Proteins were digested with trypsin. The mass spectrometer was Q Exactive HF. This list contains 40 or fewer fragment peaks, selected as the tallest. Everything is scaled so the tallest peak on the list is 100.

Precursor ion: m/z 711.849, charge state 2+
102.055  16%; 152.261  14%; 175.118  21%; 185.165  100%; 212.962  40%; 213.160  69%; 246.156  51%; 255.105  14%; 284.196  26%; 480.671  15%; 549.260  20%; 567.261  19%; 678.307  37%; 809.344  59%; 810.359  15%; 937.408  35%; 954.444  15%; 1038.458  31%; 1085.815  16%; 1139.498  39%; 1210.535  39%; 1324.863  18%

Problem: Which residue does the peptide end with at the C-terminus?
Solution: Arginine, written R.

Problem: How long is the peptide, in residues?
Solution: 13 amino acid residues.

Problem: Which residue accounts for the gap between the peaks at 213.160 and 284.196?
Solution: A difference of 71.036 is observed; it matches alanine (A), residue mass 71.037.

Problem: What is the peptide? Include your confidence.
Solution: {"VLATTQMQ(+0.98)STDAR": "99%"}

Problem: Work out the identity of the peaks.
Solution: y(1) = 175.118, a(2) = 185.165, b(2) = 213.160, y(2) = 246.156, b(3) = 284.196, y(5) = 549.260, y(6) = 678.307, y(7) = 809.344, y(8) = 937.408, y(9) = 1038.458, y(10) = 1139.498, y(11) = 1210.535

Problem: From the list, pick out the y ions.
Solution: y1, y2, y5, y6, y7, y8, y9, y10 and y11.